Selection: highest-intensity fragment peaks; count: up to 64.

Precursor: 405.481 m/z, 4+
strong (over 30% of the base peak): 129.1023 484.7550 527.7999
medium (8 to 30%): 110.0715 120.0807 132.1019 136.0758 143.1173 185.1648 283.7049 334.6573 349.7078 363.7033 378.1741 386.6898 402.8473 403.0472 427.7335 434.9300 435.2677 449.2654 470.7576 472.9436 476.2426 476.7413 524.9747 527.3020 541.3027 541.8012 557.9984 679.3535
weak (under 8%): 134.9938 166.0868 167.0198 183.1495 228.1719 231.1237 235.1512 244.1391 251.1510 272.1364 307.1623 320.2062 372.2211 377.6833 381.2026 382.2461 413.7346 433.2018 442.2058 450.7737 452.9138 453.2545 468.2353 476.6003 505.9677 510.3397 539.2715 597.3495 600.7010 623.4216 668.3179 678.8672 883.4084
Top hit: SRHSAESQILKHLL
Chance of being right: 99%
Modifications: none | Calculated mass: 1617.8951 Da | Share of listed intensity explained: 18% | Cleavages seen: 11 of 13 | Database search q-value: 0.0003 | Protein's organism: Homo sapiens
Matched peaks: 110.0715 imm H, 132.1019 y(1), 244.1391 b(2), 334.6573 b(6) 2+, 378.1741 b(7) 2+, 381.2026 b(3), 382.2461 y(3), 433.2018 b(8)-H2O 2+, 442.2058 b(8) 2+, 468.2353 b(4), 510.3397 y(4), 539.2715 b(5), 623.4216 y(5), 668.3179 b(6), 678.8672 b(12)-H2O 2+, 679.3535 b(12)-NH3 2+, 883.4084 b(8)

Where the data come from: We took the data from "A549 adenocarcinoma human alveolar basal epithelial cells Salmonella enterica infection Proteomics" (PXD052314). Species listed for the study: Escherichia coli and Homo sapiens. Sample details: strain: A549; material: cells. The spectra come from peptides that were not subjected to protease digestion. Fragmentation: HCD; instrument: Orbitrap Exploris 480.